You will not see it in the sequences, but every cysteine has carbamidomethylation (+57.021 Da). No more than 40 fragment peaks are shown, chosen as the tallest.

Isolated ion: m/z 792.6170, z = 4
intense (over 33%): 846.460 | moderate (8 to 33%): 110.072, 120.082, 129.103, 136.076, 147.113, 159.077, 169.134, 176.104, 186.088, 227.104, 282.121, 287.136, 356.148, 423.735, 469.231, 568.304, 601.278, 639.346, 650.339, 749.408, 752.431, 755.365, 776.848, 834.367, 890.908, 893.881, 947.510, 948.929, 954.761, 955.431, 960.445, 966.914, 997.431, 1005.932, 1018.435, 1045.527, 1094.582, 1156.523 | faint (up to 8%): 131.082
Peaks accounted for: y1 +K = 147.11 | y6 = 650.34 | y7 +V = 749.41 | y8 +P = 846.46 | y8^2+ = 423.74 | y9 +T = 947.51 | y10 +F = 1094.58 | y1-H2O = 129.10 | int SGH = 282.12 | immonium H = 110.07 | immonium F = 120.08
Proposed peptide: (carb)-ELVSCSDCGRSGHPSCLQFTPVMMAAVK
Est. probability: 60%
Other possibilities: none found
Observed mass: 3166.439 Da

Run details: Sample: Homo sapiens. For these spectra the fragmentation method was HCD.